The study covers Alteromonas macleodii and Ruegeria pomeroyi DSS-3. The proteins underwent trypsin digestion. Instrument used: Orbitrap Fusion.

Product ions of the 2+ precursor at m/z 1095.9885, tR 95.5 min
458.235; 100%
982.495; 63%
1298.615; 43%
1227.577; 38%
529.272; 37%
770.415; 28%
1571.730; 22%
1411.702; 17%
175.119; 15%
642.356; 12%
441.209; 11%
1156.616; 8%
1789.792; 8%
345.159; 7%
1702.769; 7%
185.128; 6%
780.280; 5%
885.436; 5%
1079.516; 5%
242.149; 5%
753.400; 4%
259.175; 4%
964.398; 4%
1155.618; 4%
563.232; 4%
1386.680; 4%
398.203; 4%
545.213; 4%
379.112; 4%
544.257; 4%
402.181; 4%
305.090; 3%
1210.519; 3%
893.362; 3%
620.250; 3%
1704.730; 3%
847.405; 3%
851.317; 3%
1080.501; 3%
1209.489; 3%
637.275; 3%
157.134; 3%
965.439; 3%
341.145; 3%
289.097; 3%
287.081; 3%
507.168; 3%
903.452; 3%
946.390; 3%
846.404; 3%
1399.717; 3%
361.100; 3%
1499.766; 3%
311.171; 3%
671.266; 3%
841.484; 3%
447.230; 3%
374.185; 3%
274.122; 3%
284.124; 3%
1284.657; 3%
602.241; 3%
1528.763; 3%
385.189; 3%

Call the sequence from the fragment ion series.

The precursor has m/z 1095.9885 and charge 2+, which gives a neutral mass of 2189.962 Da.

y ladder, read from the C-terminal end, beginning with water plus a proton (19.018):
y1 175.119: +156.101 = R
y 458.235: +283.116 = a gap consistent with P + W
y 529.272: +71.037 = A
y 642.356: +113.084 = L/I
y 770.415: +128.059 = Q
y 885.436: +115.021 = D
y 982.495: +97.059 = P
y 1227.577: +245.082 = a gap consistent with M + N
y 1298.615: +71.038 = A
y 1411.702: +113.087 = L/I
y 1571.730: +160.028 = C(+57.02)
y 1702.769: +131.039 = M
y 1789.792: +87.023 = S
From the final y ion to the whole peptide (MH+): 401.18 = a gap, left open

b ions: N-terminus first, starting mass one proton (1.007):
b2 185.128: +184.121 = a gap consistent with A + L/I
b3 242.149: +57.021 = G
b4 402.181: +160.032 = C(+57.02)
b6 620.250: +218.069 = a gap consistent with A + M(+15.99), or M + S
b7 780.280: +160.030 = C(+57.02)
b8 893.362: +113.082 = L/I
b9 964.398: +71.036 = A
b11 1209.489: +245.091 = a gap consistent with M + N

What the steps support is <184.121>GC(+57.02)SMC(+57.02)LA<245.091>PDQLA<283.116>R; they leave the rest open. L is written for L/I.

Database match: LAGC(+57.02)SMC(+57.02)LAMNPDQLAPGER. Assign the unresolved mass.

The gap of 184.121 is LA, calculated 184.121.
The gap of 245.091 is MN, calculated 245.083.
The gap of 283.116 is PGE, calculated 283.117.
Its calculated mass is 2189.969 Da, and the precursor gives 2189.962.

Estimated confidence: near certain
Ion assignments:
458.235,y4
982.495,y9
1298.615,y12
1227.577,y11
529.272,y5
770.415,y7
1571.730,y14
1411.702,y13
175.119,y1
642.356,y6
441.209,y4-NH3
1789.792,y16
345.159,C(+57.02)LA internal
1702.769,y15
185.128,b2
780.280,b7
885.436,y8
1079.516,y10-NH3
242.149,b3
964.398,b9
379.112,C(+57.02)SM internal
402.181,b4
305.090,GC(+57.02)S internal
893.362,b8
620.250,b6
1209.489,b11
157.134,a2
341.145,PDQ internal
289.097,AGC(+57.02) internal
287.081,GC(+57.02)S-H2O internal
946.390,b9-H2O
361.100,C(+57.02)SM-H2O internal
374.185,a4
274.122,C(+57.02)L internal
284.124,PGE internal
602.241,b6-H2O